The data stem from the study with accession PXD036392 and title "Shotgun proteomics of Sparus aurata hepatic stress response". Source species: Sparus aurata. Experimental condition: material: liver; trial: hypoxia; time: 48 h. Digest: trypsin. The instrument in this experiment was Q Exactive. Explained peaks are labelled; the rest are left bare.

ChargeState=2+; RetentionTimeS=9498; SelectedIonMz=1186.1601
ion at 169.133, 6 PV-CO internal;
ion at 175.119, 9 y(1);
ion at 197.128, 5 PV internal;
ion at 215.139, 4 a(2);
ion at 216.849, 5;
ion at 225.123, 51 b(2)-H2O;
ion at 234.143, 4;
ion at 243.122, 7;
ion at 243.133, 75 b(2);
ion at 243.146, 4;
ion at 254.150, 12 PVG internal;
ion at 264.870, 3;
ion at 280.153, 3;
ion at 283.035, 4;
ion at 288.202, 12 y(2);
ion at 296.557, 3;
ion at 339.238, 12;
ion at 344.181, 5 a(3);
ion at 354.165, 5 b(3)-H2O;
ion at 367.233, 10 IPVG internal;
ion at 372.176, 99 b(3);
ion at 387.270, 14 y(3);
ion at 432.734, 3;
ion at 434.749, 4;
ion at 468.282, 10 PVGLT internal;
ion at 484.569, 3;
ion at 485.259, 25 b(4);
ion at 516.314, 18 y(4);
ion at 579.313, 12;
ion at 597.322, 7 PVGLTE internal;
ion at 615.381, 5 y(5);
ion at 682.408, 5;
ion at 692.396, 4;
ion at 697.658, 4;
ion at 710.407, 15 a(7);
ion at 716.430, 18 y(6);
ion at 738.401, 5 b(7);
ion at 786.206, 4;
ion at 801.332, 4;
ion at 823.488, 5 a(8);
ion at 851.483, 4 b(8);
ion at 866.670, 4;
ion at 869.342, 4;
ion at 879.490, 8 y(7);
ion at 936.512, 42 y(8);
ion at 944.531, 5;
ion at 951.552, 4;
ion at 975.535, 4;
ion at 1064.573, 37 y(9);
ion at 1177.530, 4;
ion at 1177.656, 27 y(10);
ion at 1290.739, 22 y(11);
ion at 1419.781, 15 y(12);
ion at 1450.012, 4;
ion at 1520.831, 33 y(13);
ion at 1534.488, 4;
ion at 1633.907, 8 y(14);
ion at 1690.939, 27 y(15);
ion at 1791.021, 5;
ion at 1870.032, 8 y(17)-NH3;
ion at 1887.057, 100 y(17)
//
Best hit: (ac)-SIEIPVGLTELLQGYTVEVLR - 0.99
Modified residues: acetylation on the N-terminus; Theoretical neutral mass: 2370.3046 Da; Backbone bonds with an ion: 18 of 20; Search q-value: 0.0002; Source protein: cAMP-dependent protein kinase type II-alpha regulatory subunit (PRKAR2A, A0A671YT49); Location: 2-22; Observed mass: 2370.306 Da; Order not shown by the fragments: S1-I2, P5-V6